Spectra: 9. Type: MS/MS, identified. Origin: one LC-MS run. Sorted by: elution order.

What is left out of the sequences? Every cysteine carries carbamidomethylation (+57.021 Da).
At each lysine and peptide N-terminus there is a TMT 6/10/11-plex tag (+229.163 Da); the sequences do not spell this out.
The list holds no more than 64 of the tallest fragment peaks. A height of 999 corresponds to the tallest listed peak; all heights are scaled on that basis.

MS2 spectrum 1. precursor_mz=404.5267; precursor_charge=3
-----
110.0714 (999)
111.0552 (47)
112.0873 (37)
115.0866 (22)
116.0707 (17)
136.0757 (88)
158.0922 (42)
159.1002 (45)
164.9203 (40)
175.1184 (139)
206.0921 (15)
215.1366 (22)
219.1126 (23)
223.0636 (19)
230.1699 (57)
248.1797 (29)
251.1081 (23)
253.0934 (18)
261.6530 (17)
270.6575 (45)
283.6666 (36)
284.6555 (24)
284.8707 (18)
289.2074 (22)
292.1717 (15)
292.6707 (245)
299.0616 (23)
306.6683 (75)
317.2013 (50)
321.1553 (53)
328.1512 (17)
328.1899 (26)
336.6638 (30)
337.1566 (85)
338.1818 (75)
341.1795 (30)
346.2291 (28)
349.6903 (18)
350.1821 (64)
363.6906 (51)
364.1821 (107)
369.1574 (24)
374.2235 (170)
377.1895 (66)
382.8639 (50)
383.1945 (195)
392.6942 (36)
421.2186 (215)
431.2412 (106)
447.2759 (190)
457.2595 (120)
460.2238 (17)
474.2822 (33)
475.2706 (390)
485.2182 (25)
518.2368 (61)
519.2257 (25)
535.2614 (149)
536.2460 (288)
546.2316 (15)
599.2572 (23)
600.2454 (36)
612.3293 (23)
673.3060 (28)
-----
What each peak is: 175.1184 is y1 +R; 338.1818 is y2 +Y; 485.2182 is y3 +M[Oxidation]; 600.2454 is y4 +N[Deamidated]; 369.1574 is y5^2 +H; 317.2013 is b1 +S; 374.2235 is b2 +G; 475.2706 is b3 +T; 612.3293 is b4 +H; 306.6683 is b4^2; 364.1821 is b5^2 +N[Deamidated]; 519.2257 is b7^2 +M[Oxidation]Y; 158.0922 is y1-NH3; 321.1553 is y2-NH3; 421.2186 is y3-CH4SO; 536.2460 is y4-CH4SO; 673.3060 is y5-CH4SO; 337.1566 is y5-CH4SO^2; 457.2595 is b3-H2O; 289.2074 is a1; 346.2291 is a2; 447.2759 is a3; 383.1945 is precursor-CH4SO^3; 253.0934 is internal HN[Deamidated]; 110.0714 is immonium H; 112.0873 is immonium R-NH3; 136.0757 is immonium Y; 230.1699 is intact tag
Proposed peptides:
* SGTHN[Deamidated]M[Oxidation]YR [very strong]
Formula: C47[13C]4H79N14[15N]O17S
Mass error: -1.7 ppm
Backbone bonds with an ion: 7 of 7

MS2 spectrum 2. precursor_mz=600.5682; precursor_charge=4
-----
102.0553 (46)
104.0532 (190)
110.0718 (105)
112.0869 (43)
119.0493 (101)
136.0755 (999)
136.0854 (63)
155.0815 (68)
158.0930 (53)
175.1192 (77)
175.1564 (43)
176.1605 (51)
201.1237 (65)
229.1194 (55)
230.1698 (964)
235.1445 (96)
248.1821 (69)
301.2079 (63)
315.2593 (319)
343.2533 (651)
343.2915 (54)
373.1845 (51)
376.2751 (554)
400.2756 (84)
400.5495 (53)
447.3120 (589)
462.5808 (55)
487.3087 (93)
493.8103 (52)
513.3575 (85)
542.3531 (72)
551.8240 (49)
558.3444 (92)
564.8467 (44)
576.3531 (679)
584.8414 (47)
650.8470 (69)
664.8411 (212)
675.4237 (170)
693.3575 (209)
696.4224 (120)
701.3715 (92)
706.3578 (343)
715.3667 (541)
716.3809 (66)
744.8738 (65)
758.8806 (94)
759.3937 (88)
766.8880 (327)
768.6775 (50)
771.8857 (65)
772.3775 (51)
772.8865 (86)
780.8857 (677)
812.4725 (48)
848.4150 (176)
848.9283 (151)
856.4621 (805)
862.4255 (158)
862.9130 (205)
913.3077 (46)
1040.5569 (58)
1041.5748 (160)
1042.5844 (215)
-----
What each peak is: 376.2751 is y1 +K; 447.3120 is y2 +A; 576.3531 is y3 +E; 675.4237 is y4 +V; 301.2079 is b1 +A; 400.2756 is b2 +V; 513.3575 is b3 +I; 400.5495 is b8^3; 664.8411 is b9^2 +E; 715.3667 is b10^2 +T; 780.8857 is b11^2 +M; 862.4255 is b12^2 +Y; 558.3444 is y3-H2O; 706.3578 is b10-H2O^2; 771.8857 is b11-H2O^2; 772.3775 is b11-NH3^2; 201.1237 is internal VE-CO; 229.1194 is internal VE; 102.0553 is immonium E; 104.0532 is immonium M; 110.0718 is immonium H; 112.0869 is immonium R-NH3; 136.0755 is immonium Y; 230.1698 is intact tag
Proposed peptides:
* AVIHYRDDETMYVEAK as its M+1 isotope [very strong]
Formula: C101[13C]8H170N24[15N]2O32S
Backbone bonds with an ion: 11 of 15

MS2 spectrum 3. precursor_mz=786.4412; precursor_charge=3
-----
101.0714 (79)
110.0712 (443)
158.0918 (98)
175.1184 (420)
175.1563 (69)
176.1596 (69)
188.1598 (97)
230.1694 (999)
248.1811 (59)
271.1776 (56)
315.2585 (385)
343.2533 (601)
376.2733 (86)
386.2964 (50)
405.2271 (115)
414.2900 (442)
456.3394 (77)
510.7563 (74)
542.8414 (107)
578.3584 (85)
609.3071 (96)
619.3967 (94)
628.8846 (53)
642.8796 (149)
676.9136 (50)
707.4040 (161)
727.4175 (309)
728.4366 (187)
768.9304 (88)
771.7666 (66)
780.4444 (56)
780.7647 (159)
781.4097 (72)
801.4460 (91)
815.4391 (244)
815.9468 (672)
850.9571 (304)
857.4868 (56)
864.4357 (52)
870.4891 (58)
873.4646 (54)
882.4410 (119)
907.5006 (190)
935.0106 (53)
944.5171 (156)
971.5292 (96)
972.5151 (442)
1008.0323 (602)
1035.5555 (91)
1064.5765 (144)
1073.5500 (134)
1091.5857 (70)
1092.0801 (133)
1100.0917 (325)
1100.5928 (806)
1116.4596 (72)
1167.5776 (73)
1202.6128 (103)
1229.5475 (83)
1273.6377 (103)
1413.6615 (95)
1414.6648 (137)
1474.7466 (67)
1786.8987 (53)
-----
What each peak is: 175.1184 is y1 +R; 728.4366 is y6; 857.4868 is y7 +E; 944.5171 is y8 +S; 1073.5500 is y9 +E; 1273.6377 is y11 +AE; 815.9468 is y12^2 +K; 873.4646 is y13^2 +D; 972.5151 is y15^2 +PT; 1008.0323 is y16^2 +A; 343.2533 is b1 +I; 414.2900 is b2 +A; 727.4175 is b5 +PTD; 542.8414 is b6^2 +K; 578.3584 is b7^2 +A; 642.8796 is b8^2 +E; 707.4040 is b9^2 +E; 815.4391 is b11^2 +SE; 850.9571 is b12^2 +A; 907.5006 is b13^2 +L; 971.5292 is b14^2 +Q; 1035.5555 is b15^2 +Q; 158.0918 is y1-NH3; 271.1776 is y2-NH3; 315.2585 is a1; 386.2964 is a2; 780.4444 is precursor-H2O^3; 780.7647 is precursor-NH3^3; 101.0714 is immonium Q; 230.1694 is intact tag
Proposed peptides:
* IAPTDKAEESEALQQLR [very strong]
Formula: C96[13C]8H175N25[15N]2O34
Mass error: +0.6 ppm
Backbone bonds with an ion: 15 of 16
Specificity: one end was not made by the enzyme

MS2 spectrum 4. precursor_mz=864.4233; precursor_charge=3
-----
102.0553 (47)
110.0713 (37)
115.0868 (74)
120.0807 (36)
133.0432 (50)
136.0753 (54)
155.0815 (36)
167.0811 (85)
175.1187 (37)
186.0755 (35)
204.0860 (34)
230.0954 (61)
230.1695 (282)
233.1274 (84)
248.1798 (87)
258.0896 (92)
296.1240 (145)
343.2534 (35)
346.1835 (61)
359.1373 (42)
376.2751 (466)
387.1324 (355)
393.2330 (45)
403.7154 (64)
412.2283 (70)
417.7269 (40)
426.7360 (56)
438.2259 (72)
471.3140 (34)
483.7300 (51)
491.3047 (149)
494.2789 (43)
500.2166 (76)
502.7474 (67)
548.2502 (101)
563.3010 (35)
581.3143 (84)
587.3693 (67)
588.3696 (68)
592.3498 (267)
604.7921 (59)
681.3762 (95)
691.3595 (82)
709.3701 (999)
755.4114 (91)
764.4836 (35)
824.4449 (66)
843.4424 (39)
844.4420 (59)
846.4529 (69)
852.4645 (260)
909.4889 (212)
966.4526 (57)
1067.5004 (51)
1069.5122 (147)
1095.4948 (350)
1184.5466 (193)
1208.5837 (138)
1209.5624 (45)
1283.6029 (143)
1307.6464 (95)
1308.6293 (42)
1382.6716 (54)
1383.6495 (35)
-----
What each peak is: 376.2751 is y1 +K; 491.3047 is y2 +D; 592.3498 is y3 +T; 755.4114 is y4 +Y; 852.4645 is y5 +P; 426.7360 is y5^2; 909.4889 is y6 +G; 1069.5122 is y7 +C; 1184.5466 is y8 +D; 1283.6029 is y9 +V; 1382.6716 is y10 +V; 393.2330 is b1 +Y; 494.2789 is b2 +T; 581.3143 is b3 +S; 709.3701 is b4 +Q; 966.4526 is b6 +PC; 1095.4948 is b7 +E; 1208.5837 is b8 +I; 1307.6464 is b9 +V; 417.7269 is y5-H2O^2; 563.3010 is b3-H2O; 691.3595 is b4-H2O; 681.3762 is a4; 1067.5004 is a7; 155.0815 is internal GP; 230.0954 is internal PC-CO; 258.0896 is internal PC; 387.1324 is internal PCE; 500.2166 is internal PCEI; 102.0553 is immonium E; 133.0432 is immonium C(cam); 136.0753 is immonium Y; 230.1695 is intact tag
Proposed peptides:
* YTSQPCEIVVDCGPYTDK as its M+1 isotope [very strong]
Formula: C107[13C]8H178N24[15N]2O37S2
Backbone bonds with an ion: 16 of 17

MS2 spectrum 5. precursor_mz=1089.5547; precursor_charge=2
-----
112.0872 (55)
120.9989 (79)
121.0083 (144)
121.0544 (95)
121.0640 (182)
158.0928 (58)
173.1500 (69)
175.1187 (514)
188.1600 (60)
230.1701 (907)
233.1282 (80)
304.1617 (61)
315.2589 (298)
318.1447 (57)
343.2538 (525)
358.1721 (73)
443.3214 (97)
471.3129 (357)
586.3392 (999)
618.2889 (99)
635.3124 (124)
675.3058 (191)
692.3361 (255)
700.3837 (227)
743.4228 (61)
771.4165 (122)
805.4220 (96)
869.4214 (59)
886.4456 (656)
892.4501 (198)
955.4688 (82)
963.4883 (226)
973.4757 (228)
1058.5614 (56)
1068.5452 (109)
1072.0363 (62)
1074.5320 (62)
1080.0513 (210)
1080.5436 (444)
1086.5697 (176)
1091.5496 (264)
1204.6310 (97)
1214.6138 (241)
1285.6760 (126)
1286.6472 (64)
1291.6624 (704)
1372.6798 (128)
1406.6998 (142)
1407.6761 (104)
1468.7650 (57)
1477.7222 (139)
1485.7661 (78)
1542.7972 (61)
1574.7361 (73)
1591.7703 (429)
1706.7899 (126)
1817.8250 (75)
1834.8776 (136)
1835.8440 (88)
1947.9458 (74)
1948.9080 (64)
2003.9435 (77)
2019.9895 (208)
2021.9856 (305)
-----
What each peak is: 175.1187 is y1 +R; 304.1617 is y2 +E; 635.3124 is y5 +PYA; 692.3361 is y6 +G; 805.4220 is y7 +L; 892.4501 is y8 +S; 963.4883 is y9 +A; 1091.5496 is y10 +Q; 1204.6310 is y11 +I; 1291.6624 is y12 +S; 1406.6998 is y13 +D; 1477.7222 is y14 +A; 1591.7703 is y15 +N; 1706.7899 is y16 +D; 1834.8776 is y17 +Q; 343.2538 is b1 +L; 471.3129 is b2 +Q; 586.3392 is b3 +D; 700.3837 is b4 +N; 771.4165 is b5 +A; 886.4456 is b6 +D; 973.4757 is b7 +S; 1086.5697 is b8 +I; 1214.6138 is b9 +Q; 1285.6760 is b10 +A; 1372.6798 is b11 +S; 1485.7661 is b12 +L; 1542.7972 is b13 +G; 158.0928 is y1-NH3; 358.1721 is y3-NH3; 618.2889 is y5-NH3; 675.3058 is y6-NH3; 1074.5320 is y10-NH3; 1574.7361 is y15-NH3; 1817.8250 is y17-NH3; 869.4214 is b6-NH3; 955.4688 is b7-H2O; 1068.5452 is b8-H2O; 1468.7650 is b12-NH3; 315.2589 is a1; 443.3214 is a2; 743.4228 is a5; 1058.5614 is a8; 1080.0513 is precursor-H2O^2; 1080.5436 is precursor-NH3^2; 318.1447 is internal GPY; 112.0872 is immonium R-NH3; 230.1701 is intact tag
Proposed peptides:
* LQDNADSIQASLGPYAER as its M+1 isotope [very strong]
Formula: C90[13C]4H150N25[15N]O33
Backbone bonds with an ion: 15 of 17

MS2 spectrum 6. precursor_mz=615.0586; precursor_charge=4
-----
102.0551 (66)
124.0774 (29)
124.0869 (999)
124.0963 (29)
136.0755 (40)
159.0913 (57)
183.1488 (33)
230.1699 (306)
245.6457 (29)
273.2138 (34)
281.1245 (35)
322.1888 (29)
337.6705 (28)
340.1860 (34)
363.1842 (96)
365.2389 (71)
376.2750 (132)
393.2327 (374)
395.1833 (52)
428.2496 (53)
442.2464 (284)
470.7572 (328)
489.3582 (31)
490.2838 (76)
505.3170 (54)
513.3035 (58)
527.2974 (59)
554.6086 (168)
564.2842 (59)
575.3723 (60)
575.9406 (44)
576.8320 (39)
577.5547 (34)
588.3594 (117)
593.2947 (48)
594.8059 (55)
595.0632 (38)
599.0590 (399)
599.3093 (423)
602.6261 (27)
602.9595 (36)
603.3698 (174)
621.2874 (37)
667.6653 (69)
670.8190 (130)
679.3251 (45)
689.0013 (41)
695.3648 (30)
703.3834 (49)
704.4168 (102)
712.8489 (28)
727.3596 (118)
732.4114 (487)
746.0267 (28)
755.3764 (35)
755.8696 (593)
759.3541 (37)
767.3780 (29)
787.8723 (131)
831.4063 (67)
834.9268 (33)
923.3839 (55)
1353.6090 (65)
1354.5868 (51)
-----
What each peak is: 376.2750 is y1 +K; 505.3170 is y2 +E; 395.1833 is y4^2 +D[Cation:Na]M[Oxidation]; 575.9406 is y12^3; 689.0013 is y15^3 +PIE; 393.2327 is b1 +Y; 490.2838 is b2 +P; 603.3698 is b3 +I; 732.4114 is b4 +E; 576.8320 is b8^2; 834.9268 is b12^2; 363.1842 is y4-CH4SO^2; 365.2389 is a1; 575.3723 is a3; 704.4168 is a4; 599.0590 is precursor-CH4SO^4; 340.1860 is internal PIE; 102.0551 is immonium E; 136.0755 is immonium Y; 159.0913 is immonium W; 230.1699 is intact tag; 599.3093 is precursor-CH4SO^4 M+1
Proposed peptides:
* YPIEHGIITNWDDM[Oxidation]EK with a sodium ion in place of a proton (+21.982 Da) (unlocalised) [strong]

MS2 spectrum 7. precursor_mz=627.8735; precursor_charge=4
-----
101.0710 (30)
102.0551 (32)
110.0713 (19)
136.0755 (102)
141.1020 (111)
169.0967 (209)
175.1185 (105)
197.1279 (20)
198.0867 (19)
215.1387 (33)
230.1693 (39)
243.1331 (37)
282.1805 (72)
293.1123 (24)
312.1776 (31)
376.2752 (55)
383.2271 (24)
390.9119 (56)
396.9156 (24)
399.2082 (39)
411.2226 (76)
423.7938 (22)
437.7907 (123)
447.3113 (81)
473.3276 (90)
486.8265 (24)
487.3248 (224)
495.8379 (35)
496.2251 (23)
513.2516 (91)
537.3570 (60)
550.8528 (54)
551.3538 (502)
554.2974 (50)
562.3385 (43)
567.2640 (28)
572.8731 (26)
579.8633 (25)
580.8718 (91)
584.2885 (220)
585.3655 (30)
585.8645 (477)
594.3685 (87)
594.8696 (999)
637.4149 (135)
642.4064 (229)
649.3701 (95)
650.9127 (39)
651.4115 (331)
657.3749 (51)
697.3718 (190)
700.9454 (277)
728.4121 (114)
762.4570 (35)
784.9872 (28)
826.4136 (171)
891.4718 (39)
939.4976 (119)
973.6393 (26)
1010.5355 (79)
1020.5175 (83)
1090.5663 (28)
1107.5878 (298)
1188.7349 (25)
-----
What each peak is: 175.1185 is y1 +R; 312.1776 is y2 +H; 399.2082 is y3 +S; 513.2516 is y4 +N; 584.2885 is y5 +A; 697.3718 is y6 +I; 826.4136 is y7 +E; 939.4976 is y8 +L; 1010.5355 is y9 +A; 1107.5878 is y10 +P; 554.2974 is y10^2; 437.7907 is b4^2; 973.6393 is b5 +V; 487.3248 is b5^2; 551.3538 is b6^2 +Q; 1188.7349 is b7 +S; 594.8696 is b7^2; 651.4115 is b8^2 +I; 700.9454 is b9^2 +V; 784.9872 is b11^2 +PA; 496.2251 is y4-NH3; 567.2640 is y5-NH3; 1090.5663 is y10-NH3; 585.8645 is b7-H2O^2; 642.4064 is b8-H2O^2; 141.1020 is internal PA-CO; 169.0967 is internal PA; 197.1279 is internal VP; 215.1387 is internal LE-CO; 243.1331 is internal LE; 282.1805 is internal PAL; 411.2226 is internal PALE; 101.0710 is immonium Q; 102.0551 is immonium E; 110.0713 is immonium H; 230.1693 is intact tag
Proposed peptides:
* KISSVQSIVPALEIANSHR as its M+1 isotope [very strong]
Formula: C105[13C]8H193N29[15N]2O32
Backbone bonds with an ion: 15 of 18

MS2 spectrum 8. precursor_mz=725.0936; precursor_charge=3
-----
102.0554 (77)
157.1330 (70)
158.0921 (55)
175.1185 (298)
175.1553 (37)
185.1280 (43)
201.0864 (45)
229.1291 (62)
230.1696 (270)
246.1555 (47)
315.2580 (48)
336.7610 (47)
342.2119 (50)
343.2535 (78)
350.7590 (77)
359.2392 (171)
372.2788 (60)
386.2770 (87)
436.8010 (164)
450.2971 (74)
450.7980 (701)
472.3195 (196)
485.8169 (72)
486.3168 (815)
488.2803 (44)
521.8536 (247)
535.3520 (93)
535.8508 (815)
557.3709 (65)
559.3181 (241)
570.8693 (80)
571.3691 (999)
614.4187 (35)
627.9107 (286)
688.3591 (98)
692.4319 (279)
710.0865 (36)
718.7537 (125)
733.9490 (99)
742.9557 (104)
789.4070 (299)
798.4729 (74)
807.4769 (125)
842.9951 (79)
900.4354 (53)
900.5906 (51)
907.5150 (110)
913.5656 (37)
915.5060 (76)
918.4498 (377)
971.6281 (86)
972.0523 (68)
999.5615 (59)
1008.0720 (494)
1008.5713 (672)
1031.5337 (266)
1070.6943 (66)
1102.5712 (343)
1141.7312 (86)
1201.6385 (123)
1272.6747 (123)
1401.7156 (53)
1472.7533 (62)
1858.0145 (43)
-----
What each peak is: 175.1185 is y1 +R; 246.1555 is y2 +A; 359.2392 is y3 +L; 488.2803 is y4 +E; 559.3181 is y5 +A; 688.3591 is y6 +E; 789.4070 is y7 +T; 918.4498 is y8 +E; 1031.5337 is y9 +I; 1102.5712 is y10 +A; 1201.6385 is y11 +V; 1272.6747 is y12 +A; 1401.7156 is y13 +E; 1472.7533 is y14 +A; 915.5060 is y15^2 +K; 343.2535 is b1 +L; 350.7590 is b2^2 +K; 386.2770 is b3^2 +A; 900.5906 is b4 +E; 450.7980 is b4^2; 971.6281 is b5 +A; 486.3168 is b5^2; 1070.6943 is b6 +V; 535.8508 is b6^2; 1141.7312 is b7 +A; 571.3691 is b7^2; 627.9107 is b8^2 +I; 692.4319 is b9^2 +E; 742.9557 is b10^2 +T; 807.4769 is b11^2 +E; 842.9951 is b12^2 +A; 907.5150 is b13^2 +E; 158.0921 is y1-NH3; 229.1291 is y2-NH3; 342.2119 is y3-NH3; 900.4354 is y8-H2O; 733.9490 is b10-H2O^2; 798.4729 is b11-H2O^2; 315.2580 is a1; 718.7537 is precursor-H2O^3; 157.1330 is internal AI-CO; 185.1280 is internal AI; 201.0864 is internal AE; 102.0554 is immonium E; 230.1696 is intact tag
Proposed peptides:
* LKAEAVAIETEAELAR as its M+1 isotope [very strong]
Formula: C90[13C]8H168N22[15N]2O30
Backbone bonds with an ion: 15 of 15

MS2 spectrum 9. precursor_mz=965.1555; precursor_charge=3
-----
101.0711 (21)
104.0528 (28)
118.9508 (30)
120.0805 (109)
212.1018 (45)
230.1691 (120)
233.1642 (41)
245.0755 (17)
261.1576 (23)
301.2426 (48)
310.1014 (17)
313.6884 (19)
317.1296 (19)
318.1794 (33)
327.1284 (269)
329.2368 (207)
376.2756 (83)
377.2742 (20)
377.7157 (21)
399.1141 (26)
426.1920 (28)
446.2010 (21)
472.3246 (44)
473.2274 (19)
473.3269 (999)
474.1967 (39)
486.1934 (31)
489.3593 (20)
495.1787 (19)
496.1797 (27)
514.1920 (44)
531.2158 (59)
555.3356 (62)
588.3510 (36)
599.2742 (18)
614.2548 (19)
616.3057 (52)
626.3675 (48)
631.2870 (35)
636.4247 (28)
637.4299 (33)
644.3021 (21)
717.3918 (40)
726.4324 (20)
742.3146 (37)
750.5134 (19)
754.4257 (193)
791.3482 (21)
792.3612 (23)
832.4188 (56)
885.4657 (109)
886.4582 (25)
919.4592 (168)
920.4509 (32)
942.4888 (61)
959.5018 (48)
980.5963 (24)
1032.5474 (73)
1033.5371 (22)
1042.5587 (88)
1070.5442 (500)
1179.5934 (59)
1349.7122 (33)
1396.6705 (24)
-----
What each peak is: 376.2756 is y1 +K; 473.3269 is y2 +P; 588.3510 is y3 +D; 717.3918 is y4 +E; 832.4188 is y5 +D; 919.4592 is y6 +S; 1032.5474 is y7 +L; 1179.5934 is y8 +F; 1349.7122 is y10 +GL; 329.2368 is b1 +V; 555.3356 is b3 +PE; 626.3675 is b4 +A; 754.4257 is b5 +Q; 885.4657 is b6 +M; 942.4888 is b7 +G; 1070.5442 is b8 +Q; 1396.6705 is b11 +PND; 301.2426 is a1; 726.4324 is a5; 212.1018 is internal PN; 233.1642 is internal LF-CO; 245.0755 is internal DE; 261.1576 is internal LF; 318.1794 is internal FGL; 327.1284 is internal PND; 474.1967 is internal PNDF; 531.2158 is internal PNDFG; 614.2548 is internal PEAQMG; 644.3021 is internal PNDFGL; 101.0711 is immonium Q; 104.0528 is immonium M; 120.0805 is immonium F; 230.1691 is intact tag
Proposed peptides:
* VPEAQMGQPNDFGLFLSDEDPK as its M+1 isotope [very strong]
Formula: C123[13C]8H200N28[15N]2O41S
Backbone bonds with an ion: 17 of 21

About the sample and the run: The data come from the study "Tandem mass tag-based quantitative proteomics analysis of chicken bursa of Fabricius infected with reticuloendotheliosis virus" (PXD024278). Sample organism: Gallus gallus. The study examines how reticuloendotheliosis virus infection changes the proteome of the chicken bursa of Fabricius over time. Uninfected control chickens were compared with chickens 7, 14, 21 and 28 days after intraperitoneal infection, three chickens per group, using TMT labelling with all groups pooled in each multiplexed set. Recorded for this sample: strain: specific-pathogen-free chicken; material: bursa of Fabricius; fraction: 8. The digest was prepared with trypsin. MS/MS on Q Exactive Plus, fragmentation by HCD.